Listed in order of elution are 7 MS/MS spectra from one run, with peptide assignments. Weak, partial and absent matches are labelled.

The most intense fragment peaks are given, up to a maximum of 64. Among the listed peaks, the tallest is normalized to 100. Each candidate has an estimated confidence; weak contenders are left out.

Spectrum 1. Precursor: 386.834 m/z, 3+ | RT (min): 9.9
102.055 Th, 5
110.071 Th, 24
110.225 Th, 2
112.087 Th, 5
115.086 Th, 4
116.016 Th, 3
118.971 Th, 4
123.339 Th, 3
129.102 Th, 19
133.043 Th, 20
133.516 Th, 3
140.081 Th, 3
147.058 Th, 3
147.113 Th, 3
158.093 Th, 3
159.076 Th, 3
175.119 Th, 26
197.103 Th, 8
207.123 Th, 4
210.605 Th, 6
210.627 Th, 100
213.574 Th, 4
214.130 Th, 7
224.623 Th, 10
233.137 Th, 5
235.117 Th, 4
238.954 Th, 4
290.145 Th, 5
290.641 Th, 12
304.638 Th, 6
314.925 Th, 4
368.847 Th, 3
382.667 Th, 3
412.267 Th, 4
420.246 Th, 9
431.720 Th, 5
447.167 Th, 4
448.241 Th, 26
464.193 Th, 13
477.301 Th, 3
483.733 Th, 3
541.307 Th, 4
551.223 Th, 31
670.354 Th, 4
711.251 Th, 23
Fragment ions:
ion	m/z
Imm-H	110.07
Imm-R-NH3	112.09
Imm-C(cam)	133.04
y1-NH3	158.09
y1	175.12
b2-NH3	197.10
int PH-CO	207.12
b2	214.13
b4++	224.62
int PH	235.12
y2	290.15
b5++	304.64
a4	420.25
y3-NH3	447.17
b4	448.24
y3	464.19
y4	551.22
y5	711.25
Peptide matches:
1) GRPHC[Carbamidomethyl]SC[Propionamide]DR	90%

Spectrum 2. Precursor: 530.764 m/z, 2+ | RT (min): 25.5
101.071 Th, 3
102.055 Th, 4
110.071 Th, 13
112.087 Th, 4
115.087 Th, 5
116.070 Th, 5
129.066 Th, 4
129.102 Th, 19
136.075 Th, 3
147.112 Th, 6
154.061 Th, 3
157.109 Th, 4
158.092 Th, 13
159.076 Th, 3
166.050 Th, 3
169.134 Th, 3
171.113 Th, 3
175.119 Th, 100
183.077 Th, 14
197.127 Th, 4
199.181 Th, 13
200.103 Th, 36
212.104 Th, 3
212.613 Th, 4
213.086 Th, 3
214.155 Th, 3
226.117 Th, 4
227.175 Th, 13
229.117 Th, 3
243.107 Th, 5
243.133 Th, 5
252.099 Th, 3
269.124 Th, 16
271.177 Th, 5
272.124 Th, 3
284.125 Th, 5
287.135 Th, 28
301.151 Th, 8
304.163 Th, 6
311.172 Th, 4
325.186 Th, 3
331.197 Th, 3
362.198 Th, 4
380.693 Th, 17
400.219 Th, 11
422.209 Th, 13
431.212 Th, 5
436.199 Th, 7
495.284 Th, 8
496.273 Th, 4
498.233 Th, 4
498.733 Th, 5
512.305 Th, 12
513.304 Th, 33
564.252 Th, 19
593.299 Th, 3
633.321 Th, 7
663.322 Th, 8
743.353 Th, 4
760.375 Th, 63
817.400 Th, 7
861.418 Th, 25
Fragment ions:
ion	m/z
Imm-Q	101.07
Imm-R-NH3	112.09
y1-H2O	157.11
y1-NH3	158.09
int PV-CO	169.13
y1	175.12
b2-NH3	183.08
int PV	197.13
b2	200.10
b3-NH3	284.13
b3	301.15
int PVQ	325.19
y6++	380.69
y7-H2O++	422.21
y7++	431.21
y3	436.20
y4	564.25
y5	663.32
y6-NH3	743.35
y6	760.38
y7	861.42
Peptide matches:
1) AQTPVQSC[Propionamide]R	75%
2) other	25%

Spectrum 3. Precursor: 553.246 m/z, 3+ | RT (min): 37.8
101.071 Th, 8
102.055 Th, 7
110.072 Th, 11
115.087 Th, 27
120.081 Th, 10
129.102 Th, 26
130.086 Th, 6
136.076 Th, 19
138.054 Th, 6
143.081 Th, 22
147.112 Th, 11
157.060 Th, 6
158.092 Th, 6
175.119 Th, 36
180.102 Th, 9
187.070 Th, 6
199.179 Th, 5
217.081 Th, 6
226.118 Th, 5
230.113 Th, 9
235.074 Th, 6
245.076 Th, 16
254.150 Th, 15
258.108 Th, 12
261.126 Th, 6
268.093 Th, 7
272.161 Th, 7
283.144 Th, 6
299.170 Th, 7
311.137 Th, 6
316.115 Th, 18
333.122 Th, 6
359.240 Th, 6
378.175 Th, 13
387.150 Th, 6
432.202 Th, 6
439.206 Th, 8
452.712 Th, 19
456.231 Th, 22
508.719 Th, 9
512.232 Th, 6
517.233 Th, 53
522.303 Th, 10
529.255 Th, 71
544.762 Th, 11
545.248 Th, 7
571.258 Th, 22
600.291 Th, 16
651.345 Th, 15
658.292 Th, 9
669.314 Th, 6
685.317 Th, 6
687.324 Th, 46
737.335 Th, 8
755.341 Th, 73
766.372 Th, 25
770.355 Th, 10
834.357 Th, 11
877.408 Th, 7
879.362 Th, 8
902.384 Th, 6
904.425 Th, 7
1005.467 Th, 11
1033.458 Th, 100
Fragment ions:
ion	m/z
Imm-E	102.06
Imm-H	110.07
a2	115.09
b2	143.08
y1-NH3	158.09
y1	175.12
a3	230.11
b3	258.11
int ALN	299.17
int ADE	316.12
int NAM[Oxidation]	333.12
y7++	378.18
b4	387.15
y4-NH3	439.21
y4	456.23
y5	571.26
y6	658.29
b7	685.32
y7-H2O	737.34
y7	755.34
y8	902.38
Peptide matches:
1) AADEALNAM[Oxidation]PSN[Deamidated]GSHR	99%

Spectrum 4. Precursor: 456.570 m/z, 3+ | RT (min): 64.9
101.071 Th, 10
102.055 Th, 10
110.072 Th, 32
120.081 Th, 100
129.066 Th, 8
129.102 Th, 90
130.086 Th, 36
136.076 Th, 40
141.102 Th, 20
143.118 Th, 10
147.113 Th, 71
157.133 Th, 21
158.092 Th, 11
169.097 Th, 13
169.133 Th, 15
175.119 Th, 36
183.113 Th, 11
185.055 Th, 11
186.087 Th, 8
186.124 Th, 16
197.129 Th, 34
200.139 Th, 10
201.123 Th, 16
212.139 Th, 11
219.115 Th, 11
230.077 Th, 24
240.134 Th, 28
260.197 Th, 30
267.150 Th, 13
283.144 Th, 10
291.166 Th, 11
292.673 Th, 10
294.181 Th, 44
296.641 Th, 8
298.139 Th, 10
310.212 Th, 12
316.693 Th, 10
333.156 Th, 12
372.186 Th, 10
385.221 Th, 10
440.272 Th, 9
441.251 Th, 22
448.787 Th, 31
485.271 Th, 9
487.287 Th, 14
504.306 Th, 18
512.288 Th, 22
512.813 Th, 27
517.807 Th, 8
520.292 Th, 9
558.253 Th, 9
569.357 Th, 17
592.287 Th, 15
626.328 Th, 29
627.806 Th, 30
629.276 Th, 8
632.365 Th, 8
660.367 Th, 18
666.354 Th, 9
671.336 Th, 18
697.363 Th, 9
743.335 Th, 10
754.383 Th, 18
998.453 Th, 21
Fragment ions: no ion series assigned
Peptide matches: unidentified

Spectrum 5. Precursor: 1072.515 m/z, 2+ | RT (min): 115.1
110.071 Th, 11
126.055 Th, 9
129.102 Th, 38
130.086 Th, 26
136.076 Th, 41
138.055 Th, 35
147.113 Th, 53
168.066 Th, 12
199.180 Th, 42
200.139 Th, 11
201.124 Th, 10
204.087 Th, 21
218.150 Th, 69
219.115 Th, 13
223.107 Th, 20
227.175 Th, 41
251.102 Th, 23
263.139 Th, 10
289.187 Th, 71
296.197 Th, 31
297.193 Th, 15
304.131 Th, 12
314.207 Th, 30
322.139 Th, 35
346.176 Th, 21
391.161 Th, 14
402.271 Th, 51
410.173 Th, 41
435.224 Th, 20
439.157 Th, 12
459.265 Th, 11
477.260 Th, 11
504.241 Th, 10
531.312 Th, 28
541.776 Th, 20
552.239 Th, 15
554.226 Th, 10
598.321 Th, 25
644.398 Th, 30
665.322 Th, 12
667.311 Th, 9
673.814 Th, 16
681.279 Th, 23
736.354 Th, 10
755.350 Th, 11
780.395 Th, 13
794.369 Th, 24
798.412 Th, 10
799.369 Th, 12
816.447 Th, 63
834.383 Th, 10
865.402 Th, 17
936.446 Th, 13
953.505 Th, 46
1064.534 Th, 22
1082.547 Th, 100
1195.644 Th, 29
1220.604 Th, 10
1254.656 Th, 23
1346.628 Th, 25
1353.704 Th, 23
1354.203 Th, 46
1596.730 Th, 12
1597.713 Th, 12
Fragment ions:
ion	m/z
Imm-H	110.07
y1-H2O	129.10
y1-NH3	130.09
Imm-Y	136.08
y1	147.11
a2	199.18
y2-H2O	200.14
y2-NH3	201.12
y2	218.15
int SY-CO	223.11
b2	227.18
int SY	251.10
y3	289.19
b3-H2O	296.20
int SYA-H2O	304.13
b3	314.21
int SYA	322.14
y4	402.27
int LSYA	435.22
int EHGD	439.16
b4-H2O	459.27
y9++	477.26
y5	531.31
y10++	541.78
y11++	598.32
y6	644.40
y12++	673.81
y13++	755.35
b7-H2O	780.40
b7	798.41
y8	816.45
y15++	834.38
y9	953.51
y10-H2O	1064.53
y10	1082.55
y11	1195.64
y12	1346.63
y14	1596.73
Peptide matches:
1) LLSYASYC[Trioxidation]IEHGDLELAAK	90%

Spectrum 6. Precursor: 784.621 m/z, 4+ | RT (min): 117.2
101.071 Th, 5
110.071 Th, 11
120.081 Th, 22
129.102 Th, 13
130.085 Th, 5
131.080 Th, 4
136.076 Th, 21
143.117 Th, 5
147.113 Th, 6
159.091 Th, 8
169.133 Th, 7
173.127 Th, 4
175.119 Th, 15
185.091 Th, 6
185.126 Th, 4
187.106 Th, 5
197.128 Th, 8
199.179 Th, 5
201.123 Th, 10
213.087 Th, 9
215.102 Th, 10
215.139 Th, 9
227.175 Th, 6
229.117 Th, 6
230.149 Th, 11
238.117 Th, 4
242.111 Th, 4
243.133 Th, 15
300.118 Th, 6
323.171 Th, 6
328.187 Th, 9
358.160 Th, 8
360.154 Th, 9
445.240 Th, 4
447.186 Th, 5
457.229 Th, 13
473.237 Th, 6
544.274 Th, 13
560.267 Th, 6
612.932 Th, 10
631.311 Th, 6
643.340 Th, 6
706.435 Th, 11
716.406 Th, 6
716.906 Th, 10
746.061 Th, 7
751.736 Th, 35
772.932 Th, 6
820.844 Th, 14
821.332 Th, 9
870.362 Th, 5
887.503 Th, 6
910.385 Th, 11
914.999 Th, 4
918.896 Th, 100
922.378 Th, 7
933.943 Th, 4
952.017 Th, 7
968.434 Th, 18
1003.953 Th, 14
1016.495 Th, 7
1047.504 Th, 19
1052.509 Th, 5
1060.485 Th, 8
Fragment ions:
ion	m/z
Imm-H	110.07
Imm-F	120.08
int VP-CO	169.13
int IS-CO	173.13
y1	175.12
int SP	185.09
a2	187.11
int VP	197.13
int IS	201.12
int PD	213.09
b2	215.10
int LE-CO	215.14
int DL	229.12
y4++	238.12
int LE	243.13
int SPD	300.12
b3	328.19
int DLE	358.16
int PDF	360.15
int SPDF	447.19
b4	457.23
int PDFL	473.24
int PDFLA	544.27
y16+++	612.93
y14++	820.84
y15++	870.36
y16-NH3++	910.39
y16++	918.90
y7	922.38
y17++	968.43
y18++	1003.95
b9	1016.50
y19++	1060.49
Peptide matches:
1) VDLEISPDFLAVPVGGHENSHC[Carbamidomethyl]IC[Propionamide]GNER	35%
2) other	65%

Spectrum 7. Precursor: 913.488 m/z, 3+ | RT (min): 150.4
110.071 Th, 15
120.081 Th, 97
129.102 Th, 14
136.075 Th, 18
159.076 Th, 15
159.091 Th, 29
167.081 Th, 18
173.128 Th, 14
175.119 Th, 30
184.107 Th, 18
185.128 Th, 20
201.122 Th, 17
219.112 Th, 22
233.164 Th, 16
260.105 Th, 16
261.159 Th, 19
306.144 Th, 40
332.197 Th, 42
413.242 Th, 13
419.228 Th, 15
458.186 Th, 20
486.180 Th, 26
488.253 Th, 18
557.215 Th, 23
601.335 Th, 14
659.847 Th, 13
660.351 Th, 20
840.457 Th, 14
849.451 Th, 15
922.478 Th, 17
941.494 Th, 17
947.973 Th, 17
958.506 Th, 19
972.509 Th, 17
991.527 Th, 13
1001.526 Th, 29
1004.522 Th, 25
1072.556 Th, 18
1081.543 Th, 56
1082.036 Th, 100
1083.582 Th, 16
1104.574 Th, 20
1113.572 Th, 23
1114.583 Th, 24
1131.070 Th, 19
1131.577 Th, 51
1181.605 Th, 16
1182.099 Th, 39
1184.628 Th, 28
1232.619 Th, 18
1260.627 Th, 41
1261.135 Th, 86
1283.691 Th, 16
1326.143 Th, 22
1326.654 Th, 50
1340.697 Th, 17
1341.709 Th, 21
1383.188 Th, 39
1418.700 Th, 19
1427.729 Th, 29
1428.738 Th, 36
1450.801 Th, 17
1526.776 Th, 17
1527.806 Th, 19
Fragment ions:
ion	m/z
Imm-H	110.07
Imm-W	159.09
y1	175.12
b2	260.11
b4-NH3	486.18
b5-NH3	557.22
y6	840.46
y7	941.49
b10-H2O	1081.54
y9	1113.57
y9 isotope	1114.58
y10	1184.63
y11	1283.69
y12	1340.70
y12 isotope	1341.71
y13	1427.73
y13 isotope	1428.74
Peptide matches:
1) QMGWALADLLLVSGVATATTLAWH[Carbamidomethyl]R	35%
2) other	65%

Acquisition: The origin of the sample is Mus musculus. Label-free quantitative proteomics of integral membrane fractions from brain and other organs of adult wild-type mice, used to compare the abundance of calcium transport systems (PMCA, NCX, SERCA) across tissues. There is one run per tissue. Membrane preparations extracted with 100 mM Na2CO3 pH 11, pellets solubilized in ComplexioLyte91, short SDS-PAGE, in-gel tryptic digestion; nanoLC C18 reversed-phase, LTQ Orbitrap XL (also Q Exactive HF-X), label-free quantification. Sample conditions: genotype: wild type; material: lung; extract: integral membrane fraction (carbonate-extracted); time: adult. Protease used: trypsin.